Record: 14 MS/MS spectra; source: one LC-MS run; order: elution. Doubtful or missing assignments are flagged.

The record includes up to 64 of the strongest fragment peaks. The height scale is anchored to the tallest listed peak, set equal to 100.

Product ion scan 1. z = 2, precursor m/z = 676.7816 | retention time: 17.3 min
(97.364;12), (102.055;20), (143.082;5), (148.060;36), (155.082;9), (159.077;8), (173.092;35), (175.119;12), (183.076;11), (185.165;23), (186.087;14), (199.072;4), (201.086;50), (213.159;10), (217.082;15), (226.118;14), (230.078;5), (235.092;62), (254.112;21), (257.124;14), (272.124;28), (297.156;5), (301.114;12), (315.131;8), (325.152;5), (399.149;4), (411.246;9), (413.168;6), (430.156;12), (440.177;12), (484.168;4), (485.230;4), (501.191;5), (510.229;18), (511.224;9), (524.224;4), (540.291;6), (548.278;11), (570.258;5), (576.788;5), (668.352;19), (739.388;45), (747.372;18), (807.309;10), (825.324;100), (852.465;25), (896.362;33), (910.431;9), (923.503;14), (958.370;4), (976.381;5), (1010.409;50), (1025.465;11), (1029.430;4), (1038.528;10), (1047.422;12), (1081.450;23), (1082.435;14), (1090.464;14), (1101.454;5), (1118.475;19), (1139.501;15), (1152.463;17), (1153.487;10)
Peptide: no reliable match

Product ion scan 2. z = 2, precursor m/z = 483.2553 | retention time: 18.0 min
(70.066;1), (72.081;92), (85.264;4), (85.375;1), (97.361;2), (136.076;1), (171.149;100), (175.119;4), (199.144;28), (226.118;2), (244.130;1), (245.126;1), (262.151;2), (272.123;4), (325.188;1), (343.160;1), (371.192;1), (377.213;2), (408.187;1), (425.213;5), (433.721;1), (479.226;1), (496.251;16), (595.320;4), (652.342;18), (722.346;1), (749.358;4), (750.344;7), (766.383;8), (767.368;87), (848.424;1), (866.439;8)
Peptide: unknown

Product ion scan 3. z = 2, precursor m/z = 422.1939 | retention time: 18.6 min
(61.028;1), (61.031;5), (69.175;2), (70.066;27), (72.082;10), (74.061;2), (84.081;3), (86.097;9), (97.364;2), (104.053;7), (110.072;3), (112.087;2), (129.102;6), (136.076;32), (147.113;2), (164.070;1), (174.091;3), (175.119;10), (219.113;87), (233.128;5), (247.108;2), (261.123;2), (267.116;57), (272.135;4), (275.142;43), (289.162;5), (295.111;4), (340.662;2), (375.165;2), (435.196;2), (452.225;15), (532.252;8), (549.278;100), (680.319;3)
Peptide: unidentified

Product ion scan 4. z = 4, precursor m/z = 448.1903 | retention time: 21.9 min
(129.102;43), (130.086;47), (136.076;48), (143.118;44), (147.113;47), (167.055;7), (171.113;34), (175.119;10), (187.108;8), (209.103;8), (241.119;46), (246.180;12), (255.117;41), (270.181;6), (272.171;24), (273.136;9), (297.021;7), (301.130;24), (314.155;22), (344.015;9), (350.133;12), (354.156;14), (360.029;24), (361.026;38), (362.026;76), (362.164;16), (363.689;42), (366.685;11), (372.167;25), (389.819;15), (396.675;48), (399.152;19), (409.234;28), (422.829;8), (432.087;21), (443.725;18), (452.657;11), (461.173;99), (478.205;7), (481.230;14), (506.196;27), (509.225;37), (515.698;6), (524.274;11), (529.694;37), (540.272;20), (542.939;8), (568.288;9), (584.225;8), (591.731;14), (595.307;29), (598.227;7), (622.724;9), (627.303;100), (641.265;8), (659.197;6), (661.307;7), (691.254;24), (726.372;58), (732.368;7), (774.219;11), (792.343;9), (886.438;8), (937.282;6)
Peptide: unassigned

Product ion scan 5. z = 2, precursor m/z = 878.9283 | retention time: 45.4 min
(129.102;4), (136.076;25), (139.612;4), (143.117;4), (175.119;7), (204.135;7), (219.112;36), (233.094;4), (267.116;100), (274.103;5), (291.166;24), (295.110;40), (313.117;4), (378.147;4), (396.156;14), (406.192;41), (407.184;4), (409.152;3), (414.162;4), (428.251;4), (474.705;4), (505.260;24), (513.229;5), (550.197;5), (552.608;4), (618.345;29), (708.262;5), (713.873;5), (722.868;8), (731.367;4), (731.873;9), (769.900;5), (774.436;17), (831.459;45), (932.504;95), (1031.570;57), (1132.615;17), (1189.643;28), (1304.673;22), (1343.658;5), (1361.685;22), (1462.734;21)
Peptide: no peptide assigned

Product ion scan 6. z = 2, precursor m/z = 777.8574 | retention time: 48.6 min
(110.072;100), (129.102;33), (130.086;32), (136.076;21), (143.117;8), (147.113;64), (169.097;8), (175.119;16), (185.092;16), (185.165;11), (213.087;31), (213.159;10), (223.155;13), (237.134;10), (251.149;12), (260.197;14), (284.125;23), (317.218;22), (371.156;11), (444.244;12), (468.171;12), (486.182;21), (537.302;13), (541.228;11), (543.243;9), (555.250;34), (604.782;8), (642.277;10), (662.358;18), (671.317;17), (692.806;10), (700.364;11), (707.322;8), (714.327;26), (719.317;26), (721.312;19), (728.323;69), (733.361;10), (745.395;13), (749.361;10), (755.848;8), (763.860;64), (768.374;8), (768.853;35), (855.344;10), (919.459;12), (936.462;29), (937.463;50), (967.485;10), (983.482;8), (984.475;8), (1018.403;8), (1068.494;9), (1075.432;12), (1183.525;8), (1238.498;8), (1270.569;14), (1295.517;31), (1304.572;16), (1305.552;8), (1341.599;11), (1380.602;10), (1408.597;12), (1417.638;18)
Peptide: no reliable match

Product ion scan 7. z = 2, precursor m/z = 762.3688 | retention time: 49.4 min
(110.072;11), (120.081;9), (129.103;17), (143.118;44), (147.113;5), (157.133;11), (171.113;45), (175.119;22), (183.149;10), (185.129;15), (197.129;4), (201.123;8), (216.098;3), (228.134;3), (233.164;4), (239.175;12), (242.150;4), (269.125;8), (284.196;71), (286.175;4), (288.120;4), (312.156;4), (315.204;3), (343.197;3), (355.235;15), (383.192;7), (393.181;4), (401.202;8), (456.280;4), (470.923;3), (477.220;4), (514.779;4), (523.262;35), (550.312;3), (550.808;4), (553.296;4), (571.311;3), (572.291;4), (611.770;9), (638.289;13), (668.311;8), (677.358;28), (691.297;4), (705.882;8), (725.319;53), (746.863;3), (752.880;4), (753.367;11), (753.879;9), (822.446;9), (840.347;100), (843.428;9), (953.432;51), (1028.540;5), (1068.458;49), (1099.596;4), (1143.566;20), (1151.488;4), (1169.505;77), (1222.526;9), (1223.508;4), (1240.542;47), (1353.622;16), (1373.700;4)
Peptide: unknown

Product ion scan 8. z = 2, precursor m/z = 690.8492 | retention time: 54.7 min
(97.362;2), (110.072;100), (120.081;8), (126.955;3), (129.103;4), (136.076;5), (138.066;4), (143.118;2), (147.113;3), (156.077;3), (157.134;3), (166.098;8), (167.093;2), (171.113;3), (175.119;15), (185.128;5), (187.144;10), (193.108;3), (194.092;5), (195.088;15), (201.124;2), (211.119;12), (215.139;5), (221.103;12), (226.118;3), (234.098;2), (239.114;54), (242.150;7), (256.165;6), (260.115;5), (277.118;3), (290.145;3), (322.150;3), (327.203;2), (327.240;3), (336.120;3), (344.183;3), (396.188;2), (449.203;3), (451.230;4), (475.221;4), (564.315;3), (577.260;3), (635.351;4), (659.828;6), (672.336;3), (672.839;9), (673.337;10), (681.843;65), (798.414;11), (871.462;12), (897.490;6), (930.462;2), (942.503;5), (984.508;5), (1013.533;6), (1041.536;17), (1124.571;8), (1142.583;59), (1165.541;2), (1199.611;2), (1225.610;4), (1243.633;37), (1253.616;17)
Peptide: no peptide assigned

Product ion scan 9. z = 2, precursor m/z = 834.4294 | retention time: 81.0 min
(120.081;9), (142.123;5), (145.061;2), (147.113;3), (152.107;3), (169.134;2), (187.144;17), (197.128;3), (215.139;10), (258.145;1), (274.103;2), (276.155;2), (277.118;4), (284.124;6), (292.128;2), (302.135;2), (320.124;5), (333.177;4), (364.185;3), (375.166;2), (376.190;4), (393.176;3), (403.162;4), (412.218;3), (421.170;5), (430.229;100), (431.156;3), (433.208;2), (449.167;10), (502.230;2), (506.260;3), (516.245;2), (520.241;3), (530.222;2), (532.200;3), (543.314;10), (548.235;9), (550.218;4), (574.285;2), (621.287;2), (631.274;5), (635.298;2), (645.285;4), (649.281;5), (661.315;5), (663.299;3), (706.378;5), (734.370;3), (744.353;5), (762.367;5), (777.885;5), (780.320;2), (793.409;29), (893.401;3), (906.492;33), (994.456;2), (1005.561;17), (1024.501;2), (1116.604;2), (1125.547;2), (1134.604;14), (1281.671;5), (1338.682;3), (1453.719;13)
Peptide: no confident match

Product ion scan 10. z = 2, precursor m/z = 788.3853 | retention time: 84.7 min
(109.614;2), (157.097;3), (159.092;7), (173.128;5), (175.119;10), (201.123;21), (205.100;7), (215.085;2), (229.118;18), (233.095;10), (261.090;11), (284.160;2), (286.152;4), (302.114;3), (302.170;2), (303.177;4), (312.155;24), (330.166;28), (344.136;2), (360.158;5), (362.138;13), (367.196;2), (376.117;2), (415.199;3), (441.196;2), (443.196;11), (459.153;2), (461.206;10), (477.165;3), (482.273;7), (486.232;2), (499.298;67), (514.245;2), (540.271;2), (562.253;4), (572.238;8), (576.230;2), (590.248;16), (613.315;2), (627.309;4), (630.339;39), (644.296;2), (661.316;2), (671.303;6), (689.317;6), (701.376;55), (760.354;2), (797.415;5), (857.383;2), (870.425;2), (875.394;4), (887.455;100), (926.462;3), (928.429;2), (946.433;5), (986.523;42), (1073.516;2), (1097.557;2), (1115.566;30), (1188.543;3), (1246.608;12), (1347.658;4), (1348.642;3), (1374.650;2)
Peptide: unknown

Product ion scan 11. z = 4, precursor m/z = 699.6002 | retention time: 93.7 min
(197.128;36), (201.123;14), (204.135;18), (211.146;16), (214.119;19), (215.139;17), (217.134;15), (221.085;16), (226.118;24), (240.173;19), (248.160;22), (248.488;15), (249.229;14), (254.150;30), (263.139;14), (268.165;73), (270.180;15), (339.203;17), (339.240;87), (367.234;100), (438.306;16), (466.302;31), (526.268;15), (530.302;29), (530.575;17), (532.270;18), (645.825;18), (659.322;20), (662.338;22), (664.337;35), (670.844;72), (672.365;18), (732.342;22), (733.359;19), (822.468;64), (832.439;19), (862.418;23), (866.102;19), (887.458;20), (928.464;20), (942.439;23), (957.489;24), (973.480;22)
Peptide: none found

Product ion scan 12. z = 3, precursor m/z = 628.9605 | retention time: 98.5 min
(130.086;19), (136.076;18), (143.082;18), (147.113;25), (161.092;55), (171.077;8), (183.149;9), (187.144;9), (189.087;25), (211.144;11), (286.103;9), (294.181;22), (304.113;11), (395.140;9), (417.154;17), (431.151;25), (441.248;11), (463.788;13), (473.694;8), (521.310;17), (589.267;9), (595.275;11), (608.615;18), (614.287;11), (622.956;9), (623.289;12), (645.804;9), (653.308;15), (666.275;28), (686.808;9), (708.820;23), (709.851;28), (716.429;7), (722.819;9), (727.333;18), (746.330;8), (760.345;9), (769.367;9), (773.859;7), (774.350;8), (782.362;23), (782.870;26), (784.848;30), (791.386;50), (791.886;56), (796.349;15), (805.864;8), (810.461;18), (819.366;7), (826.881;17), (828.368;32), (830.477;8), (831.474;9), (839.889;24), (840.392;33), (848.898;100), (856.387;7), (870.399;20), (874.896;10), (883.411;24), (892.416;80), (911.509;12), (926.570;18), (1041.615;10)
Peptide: unassigned

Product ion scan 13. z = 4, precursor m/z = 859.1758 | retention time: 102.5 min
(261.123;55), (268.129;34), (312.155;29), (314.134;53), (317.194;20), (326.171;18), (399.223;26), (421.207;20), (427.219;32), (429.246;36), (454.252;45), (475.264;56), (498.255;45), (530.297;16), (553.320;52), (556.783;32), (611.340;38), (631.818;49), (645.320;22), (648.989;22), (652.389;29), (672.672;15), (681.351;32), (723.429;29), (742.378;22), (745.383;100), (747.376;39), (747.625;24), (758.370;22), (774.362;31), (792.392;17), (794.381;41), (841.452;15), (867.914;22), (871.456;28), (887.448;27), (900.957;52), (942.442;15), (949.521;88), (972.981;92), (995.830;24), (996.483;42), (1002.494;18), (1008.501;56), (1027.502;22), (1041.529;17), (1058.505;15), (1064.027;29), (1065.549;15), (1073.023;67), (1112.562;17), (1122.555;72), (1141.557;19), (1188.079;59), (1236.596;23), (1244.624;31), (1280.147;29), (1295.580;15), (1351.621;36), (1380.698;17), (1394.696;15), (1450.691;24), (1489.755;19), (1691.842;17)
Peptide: no peptide assigned

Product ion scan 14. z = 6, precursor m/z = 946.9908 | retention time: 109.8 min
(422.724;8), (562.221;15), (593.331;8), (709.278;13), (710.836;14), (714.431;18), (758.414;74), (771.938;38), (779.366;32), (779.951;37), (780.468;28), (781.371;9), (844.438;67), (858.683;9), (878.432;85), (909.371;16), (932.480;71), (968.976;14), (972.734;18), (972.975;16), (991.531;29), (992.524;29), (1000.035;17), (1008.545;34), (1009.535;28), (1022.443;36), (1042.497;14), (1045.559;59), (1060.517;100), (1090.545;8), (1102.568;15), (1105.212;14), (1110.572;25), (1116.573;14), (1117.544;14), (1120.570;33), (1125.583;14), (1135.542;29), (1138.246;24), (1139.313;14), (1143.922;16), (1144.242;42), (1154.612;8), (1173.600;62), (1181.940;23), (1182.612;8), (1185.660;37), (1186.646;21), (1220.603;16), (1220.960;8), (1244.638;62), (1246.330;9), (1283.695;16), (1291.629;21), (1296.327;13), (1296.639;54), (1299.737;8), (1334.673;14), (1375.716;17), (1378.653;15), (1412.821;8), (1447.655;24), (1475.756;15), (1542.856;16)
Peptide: unassigned

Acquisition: Sample organism: Paracoccus denitrificans SD1. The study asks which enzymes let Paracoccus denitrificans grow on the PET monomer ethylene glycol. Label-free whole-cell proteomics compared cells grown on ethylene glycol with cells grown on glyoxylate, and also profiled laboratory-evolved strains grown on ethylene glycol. The proteins were cleaved with trypsin. Note that the data were acquired on Orbitrap Exploris 480 with HCD fragmentation.